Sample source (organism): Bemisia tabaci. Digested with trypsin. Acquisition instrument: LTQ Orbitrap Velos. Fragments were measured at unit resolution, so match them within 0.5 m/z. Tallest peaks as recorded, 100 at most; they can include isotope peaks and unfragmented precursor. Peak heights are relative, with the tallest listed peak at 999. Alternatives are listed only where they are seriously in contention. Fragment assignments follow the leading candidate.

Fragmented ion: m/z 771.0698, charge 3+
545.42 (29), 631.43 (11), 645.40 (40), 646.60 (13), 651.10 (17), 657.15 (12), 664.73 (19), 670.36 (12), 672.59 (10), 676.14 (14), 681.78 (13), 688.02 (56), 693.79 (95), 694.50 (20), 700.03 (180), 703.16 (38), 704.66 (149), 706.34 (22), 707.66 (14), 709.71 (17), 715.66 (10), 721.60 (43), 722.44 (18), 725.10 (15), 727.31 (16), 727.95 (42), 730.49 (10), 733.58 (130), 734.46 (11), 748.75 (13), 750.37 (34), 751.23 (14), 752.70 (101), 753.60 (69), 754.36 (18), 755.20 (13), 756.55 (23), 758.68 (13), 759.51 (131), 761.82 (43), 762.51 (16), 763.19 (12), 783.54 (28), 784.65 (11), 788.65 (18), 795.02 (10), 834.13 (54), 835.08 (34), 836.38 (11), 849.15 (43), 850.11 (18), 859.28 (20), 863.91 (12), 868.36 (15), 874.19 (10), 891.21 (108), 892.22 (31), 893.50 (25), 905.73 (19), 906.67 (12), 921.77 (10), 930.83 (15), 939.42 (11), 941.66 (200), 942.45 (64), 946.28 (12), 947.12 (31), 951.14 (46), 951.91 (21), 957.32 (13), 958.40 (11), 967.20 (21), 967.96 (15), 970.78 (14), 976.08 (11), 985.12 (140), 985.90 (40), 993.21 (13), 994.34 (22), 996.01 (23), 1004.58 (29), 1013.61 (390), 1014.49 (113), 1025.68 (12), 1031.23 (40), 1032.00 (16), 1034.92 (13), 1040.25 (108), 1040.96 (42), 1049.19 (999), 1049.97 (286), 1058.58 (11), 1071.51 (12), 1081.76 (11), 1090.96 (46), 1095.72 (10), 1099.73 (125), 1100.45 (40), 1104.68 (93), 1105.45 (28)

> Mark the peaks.
693.79  y14-H2O 2+ or y21-H2O 3+
700.03  y21 3+
733.58  y22 3+
752.70  y15 2+
759.51  y8
834.13  y16 2+
891.21  y17 2+
941.66  y18 2+
985.12  y19 2+
1013.61  y20 2+
1040.25  y21-H2O 2+
1049.19  y21 2+
1099.73  y22 2+

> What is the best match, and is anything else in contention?
ITAGSTNYVDFAAQLSTAAGKPK
Chance of being right: 99%